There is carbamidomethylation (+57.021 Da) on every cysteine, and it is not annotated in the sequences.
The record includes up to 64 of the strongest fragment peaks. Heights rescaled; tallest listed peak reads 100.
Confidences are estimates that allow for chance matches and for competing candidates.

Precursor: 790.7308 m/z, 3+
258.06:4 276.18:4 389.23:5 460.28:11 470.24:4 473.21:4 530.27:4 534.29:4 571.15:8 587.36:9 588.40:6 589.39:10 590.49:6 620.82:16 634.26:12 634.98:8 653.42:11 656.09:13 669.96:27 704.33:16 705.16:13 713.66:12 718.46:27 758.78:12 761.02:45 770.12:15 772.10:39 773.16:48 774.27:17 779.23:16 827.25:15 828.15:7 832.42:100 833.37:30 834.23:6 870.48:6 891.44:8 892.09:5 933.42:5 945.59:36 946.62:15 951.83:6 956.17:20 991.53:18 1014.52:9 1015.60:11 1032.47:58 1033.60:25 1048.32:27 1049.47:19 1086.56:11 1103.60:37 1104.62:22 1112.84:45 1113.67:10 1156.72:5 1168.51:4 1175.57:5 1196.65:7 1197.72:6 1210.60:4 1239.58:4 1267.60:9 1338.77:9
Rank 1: VKEITDYAEFAASINEEALEK, 0.99
Modified residues: none
Formula: C105H164N24O38
Monoisotopic mass: 2369.1638 Da
Precursor error: +2.8 ppm
Share of listed intensity explained: 69%
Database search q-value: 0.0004
Precursor neutral mass: 2369.171 Da
Order not fixed by the main ion series: V1-I4, T5-F10
Annotation: 258.06 -> y2-H2O, 276.18 -> y2, 389.23 -> y3, 460.28 -> y4, 470.24 -> b4, 473.21 -> y8++, 571.15 -> b5 or y5-H2O, 589.39 -> y5, 634.26 -> b11++, 669.96 -> b12++, 704.33 -> b13-H2O++, 713.66 -> b13++, 718.46 -> y6, 761.02 -> b14-H2O++ or y14++, 770.12 -> b14++, 827.25 -> b15++, 832.42 -> y7, 833.37 -> y7 isotope, 945.59 -> y8, 946.62 -> y8 isotope, 956.17 -> b17++, 991.53 -> b18++, 1014.52 -> y9-H2O, 1015.60 -> y9-NH3, 1032.47 -> y9, 1033.60 -> y9 isotope, 1048.32 -> b19++, 1086.56 -> y10-NH3, 1103.60 -> y10, 1104.62 -> y10 isotope, 1112.84 -> b20++, 1196.65 -> b10, 1197.72 -> b10 isotope, 1267.60 -> b11, 1338.77 -> b12

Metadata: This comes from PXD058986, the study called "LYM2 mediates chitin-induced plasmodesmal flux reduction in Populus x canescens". Sample organism: Populus tremula x Populus alba. Conditions of this sample: strain: INRA 717-1B4; material: leaf; extract: chitin bead affinity pull-down, SDS-PAGE gel slice in-gel tryptic digest. Digested with trypsin. Acquisition instrument: LTQ Orbitrap Velos. Fragment masses are of low resolution, good to about 0.5 m/z.